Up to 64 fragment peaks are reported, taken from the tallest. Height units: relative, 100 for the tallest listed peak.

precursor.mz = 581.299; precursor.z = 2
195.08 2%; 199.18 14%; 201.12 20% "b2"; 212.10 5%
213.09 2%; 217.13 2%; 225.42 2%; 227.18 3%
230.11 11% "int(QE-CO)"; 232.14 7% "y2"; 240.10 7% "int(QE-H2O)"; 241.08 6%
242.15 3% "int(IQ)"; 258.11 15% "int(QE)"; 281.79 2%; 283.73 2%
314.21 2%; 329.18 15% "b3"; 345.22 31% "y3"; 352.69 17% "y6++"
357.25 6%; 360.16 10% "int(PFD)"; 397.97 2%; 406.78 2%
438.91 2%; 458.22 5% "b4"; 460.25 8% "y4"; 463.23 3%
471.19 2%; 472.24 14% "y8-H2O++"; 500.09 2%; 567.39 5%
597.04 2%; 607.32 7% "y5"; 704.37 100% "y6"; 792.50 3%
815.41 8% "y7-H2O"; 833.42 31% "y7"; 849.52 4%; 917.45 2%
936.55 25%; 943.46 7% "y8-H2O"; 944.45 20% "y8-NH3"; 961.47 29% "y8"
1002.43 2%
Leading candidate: SIQEPFDIGR
ID confidence: 99%
Modified residues: none
Calculated monoisotopic mass: 1160.5826 Da
Backbone bonds with an ion: 7 of 9
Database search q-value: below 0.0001
Protein's organism: Chlorobaculum tepidum
Precursor neutral mass: 1160.583 Da
Order not fixed by the main ion series: S1-I2, G9-R10
Apparently also in the isolation window: IISGPQPLPLK (2+), giving b2 227.18, b3 314.21, y3 357.25, y5 567.39, y7 792.50, y8 849.52, y9 936.55

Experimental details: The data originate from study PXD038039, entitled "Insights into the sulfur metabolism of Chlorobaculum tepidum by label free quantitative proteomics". The sample under study is from Chlorobaculum tepidum TLS. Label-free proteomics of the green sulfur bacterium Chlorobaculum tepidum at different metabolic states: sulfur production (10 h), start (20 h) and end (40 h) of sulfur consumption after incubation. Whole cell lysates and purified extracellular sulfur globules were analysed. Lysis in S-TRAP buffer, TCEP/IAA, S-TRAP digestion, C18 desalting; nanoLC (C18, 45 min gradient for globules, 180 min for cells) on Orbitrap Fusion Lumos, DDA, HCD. Recorded for this sample: material: whole cell lysate; time: 40 hours post incubation. The proteins had been digested by trypsin. How were the ions fragmented? By HCD.